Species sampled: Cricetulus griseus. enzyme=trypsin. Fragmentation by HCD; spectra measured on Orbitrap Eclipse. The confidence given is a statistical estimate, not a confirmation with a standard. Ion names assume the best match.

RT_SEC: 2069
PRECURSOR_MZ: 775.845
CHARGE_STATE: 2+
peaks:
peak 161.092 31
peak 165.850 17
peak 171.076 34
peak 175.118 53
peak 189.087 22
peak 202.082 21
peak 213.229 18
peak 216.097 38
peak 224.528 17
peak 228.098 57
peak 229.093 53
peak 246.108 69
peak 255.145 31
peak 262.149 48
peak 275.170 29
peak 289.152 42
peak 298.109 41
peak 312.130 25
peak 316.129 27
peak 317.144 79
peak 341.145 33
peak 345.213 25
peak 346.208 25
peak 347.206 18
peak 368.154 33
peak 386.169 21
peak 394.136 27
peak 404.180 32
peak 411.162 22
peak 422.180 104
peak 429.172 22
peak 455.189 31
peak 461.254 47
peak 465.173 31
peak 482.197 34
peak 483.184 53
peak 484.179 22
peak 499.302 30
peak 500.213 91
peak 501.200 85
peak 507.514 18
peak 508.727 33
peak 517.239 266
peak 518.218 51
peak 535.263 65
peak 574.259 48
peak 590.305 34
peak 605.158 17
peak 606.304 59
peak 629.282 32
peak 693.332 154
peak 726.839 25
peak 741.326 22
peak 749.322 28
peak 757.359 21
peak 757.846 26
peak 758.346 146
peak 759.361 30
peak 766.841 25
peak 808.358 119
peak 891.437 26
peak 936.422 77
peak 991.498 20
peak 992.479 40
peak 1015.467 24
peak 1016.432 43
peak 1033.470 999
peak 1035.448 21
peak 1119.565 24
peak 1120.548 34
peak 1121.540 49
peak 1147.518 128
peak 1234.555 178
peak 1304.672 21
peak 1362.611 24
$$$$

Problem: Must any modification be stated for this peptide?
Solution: Yes, the peptide bears carbamidomethylation on C13.

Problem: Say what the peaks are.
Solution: 175.118 = y1 +R, 262.149 = y2 +S, 422.180 = y3 +C(+57.02), 535.263 = y4 +L, 606.304 = y5 +A, 693.332 = y6 +S, 808.358 = y7 +D, 936.422 = y8 +Q, 1033.470 = y9 +P, 517.239 = y9^2, 1147.518 = y10 +N, 574.259 = y10^2, 1234.555 = y11 +S, 1362.611 = y13 +GA, 189.087 = b2 +TS, 246.108 = b3 +G, 317.144 = b4 +A, 404.180 = b5 +S, 518.218 = b6 +N, 1016.432 = b11, 1015.467 = y9-18, 508.727 = y9-17^2, 171.076 = b2-18, 228.098 = b3-18, 386.169 = b5-18, 500.213 = b6-18, 501.200 = b6-17, 161.092 = a2, 289.152 = a4, 766.841 = prec-18^2, 202.082 = internal SN, 216.097 = internal SGA, 341.145 = internal PQD, 455.189 = internal NPQD

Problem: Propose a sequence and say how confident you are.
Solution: TSGASNPQDSALC(+57.02)SR - secure

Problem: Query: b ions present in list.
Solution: b2, b3, b4, b5, b6 and b11.

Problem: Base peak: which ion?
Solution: The peak at m/z 1033.470 is assigned to y9, which represents the last 9 residues (PQDSALCSR), charge 1+.

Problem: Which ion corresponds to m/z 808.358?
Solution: The signal at m/z 808.358 corresponds to y7, namely the last 7 residues (DSALCSR), charge 1+.